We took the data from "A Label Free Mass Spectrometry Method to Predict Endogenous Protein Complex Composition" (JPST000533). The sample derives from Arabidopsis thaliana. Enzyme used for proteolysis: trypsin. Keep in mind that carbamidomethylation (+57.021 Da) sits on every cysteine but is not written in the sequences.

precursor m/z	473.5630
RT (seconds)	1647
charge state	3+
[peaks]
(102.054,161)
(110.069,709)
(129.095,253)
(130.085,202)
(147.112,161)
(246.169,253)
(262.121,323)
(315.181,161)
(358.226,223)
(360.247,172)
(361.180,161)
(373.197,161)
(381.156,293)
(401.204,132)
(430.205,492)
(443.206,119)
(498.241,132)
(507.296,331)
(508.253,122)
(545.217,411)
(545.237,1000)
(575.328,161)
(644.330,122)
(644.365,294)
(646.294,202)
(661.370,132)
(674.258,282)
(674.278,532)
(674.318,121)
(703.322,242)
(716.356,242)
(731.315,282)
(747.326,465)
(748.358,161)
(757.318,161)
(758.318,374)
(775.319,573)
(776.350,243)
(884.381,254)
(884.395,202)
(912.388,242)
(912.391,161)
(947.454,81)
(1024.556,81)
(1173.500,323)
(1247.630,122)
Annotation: [(545.237, "b5"), (110.069, "H immonium"), (775.319, "b7"), (674.278, "b6"), (430.205, "b4"), (747.326, "a7"), (507.296, "y4"), (262.121, "int(FN)"), (1173.500, "b10"), (644.365, "y5"), (912.388, "b8"), (130.085, "y1-NH3"), (884.395, "a8"), (147.112, "y1"), (315.181, "b3"), (373.197, "y6²⁺"), (757.318, "b7-H2O")]
Best match: GRTDDETHFNVK
Estimated confidence: 0.99
Chemical formula: C59H91N19O22 | Cleavages seen: 8 of 11 | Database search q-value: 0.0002 | Precursor neutral mass: 1417.667 Da | Stretches of unproven order: G1-T3, F9-N10